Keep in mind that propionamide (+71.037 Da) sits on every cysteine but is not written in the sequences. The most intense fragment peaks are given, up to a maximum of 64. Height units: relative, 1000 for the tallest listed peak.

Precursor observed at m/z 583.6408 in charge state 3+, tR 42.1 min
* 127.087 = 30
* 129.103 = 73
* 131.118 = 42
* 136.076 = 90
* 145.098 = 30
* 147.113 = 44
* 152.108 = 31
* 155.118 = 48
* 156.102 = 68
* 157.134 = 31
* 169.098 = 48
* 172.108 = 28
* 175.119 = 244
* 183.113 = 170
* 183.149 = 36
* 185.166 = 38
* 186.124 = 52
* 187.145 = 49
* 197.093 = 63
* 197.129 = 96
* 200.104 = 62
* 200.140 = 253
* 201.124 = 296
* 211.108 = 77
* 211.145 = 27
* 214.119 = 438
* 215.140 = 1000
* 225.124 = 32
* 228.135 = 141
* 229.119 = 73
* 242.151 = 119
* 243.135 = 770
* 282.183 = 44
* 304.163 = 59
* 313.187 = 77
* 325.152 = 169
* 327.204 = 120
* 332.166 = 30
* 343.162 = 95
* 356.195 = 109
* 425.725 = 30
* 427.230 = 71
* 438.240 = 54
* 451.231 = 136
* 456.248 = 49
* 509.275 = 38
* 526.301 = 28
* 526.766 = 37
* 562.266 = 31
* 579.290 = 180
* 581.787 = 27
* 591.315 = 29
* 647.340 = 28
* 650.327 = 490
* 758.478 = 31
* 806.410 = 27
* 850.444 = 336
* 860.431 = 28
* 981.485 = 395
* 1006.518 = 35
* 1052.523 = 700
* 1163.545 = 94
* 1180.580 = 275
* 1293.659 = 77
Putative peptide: LEVNLQAMK[Lactyl]AQFER, probability 0.75 or none of these, probability 0.25
Measured neutral mass: 1747.901 Da
Marked peaks: QA-28 internal = 172.108, y1 = 175.119, VN-28 internal = 186.124, QA internal = 200.104, NL-28 internal = 200.140, EV-28 internal = 201.124, EV-18 internal = 211.108, VN internal = 214.119, a2 = 215.140, b2-18 = 225.124, NL internal = 228.135, EV internal = 229.119, LQ internal = 242.151, b2 = 243.135, y2 = 304.163, LQA internal = 313.187, EVN-18 internal = 325.152, VNL internal = 327.204, MK[Lactyl] internal = 332.166, EVN internal = 343.162, NLQ internal = 356.195, y6^2+ = 425.725, NLQA internal = 427.230, b4-18 = 438.240, y3 = 451.231, b4 = 456.248, y8^2+ = 526.766, y4-17 = 562.266, y4 = 579.290, y9-18^2+ = 581.787, y10^2+ = 647.340, y5 = 650.327, y6 = 850.444, y7 = 981.485, y8 = 1052.523, y9-17 = 1163.545, y9 = 1180.580, y10 = 1293.659

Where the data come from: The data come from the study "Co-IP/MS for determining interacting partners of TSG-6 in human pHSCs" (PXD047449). The sample material stems from Homo sapiens. The protease used was trypsin. MS2 spectra: HCD, acquired on Orbitrap Fusion.